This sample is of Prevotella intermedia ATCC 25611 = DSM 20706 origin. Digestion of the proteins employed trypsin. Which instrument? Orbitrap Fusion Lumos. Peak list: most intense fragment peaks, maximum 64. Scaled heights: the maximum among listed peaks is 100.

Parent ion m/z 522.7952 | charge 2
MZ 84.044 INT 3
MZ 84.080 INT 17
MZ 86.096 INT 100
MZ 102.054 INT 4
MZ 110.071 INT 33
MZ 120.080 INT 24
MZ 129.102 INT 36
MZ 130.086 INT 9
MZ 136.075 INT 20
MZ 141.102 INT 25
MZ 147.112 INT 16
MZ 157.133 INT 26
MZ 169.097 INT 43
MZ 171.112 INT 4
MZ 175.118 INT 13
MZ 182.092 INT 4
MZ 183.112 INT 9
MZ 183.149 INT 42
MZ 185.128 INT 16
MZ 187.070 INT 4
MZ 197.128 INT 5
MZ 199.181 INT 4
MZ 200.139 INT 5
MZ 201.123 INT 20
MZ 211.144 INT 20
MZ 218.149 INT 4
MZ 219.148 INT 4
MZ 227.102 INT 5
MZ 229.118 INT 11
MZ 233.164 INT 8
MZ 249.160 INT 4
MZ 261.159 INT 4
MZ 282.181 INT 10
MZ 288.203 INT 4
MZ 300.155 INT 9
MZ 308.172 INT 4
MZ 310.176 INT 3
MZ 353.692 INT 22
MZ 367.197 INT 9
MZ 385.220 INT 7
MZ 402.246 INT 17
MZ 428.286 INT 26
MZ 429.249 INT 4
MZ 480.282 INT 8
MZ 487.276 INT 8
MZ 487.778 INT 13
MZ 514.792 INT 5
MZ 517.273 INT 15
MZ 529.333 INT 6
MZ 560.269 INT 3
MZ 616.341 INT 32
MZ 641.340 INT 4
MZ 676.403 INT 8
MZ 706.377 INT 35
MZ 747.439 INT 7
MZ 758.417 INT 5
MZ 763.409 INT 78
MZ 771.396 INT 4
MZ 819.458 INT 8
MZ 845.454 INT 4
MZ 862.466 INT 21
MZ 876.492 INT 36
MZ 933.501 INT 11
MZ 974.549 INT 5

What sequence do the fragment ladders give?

A neutral mass of 1043.576 Da follows from the precursor at m/z 522.7952 with charge 2+.

y fragments, read from the C-terminus, starting with one water and one proton (19.018):
y1 175.118: +156.100 = R
y2 288.203: +113.085 = L/I
y3 402.246: +114.043 = N
y4 517.273: +115.027 = D
y5 616.341: +99.068 = V
y6 763.409: +147.068 = F
y7 876.492: +113.083 = L/I
End of the y ladder to MH+: 168.09 = a gap, perhaps A + P

Here is the b series, read from the N-terminus and starting from a proton (1.007):
b2 169.097: +168.090 = a gap, perhaps A + P
b3 282.181: +113.084 = L/I
b4 429.249: +147.068 = F

These steps get as far as {168.090}LFVDNLR, leaving the gaps open. Mass does not tell L from I, so L stands for either.

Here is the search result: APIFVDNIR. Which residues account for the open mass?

168.090: AP, 168.090 by calculation
Its calculated mass is 1043.576 Da, and the precursor gives 1043.576.

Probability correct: 99%
Peak assignments:
  86.096 Imm-L/I
  120.080 Imm-F
  141.102 a2
  169.097 b2
  175.118 y1
  183.149 int. PI-CO
  211.144 int. PI
  233.164 int. IF-CO
  261.159 int. IF
  282.181 b3
  288.203 y2
  385.220 y3-NH3
  402.246 y3
  429.249 b4
  487.276 y8++
  517.273 y4
  616.341 y5
  763.409 y6
  876.492 y7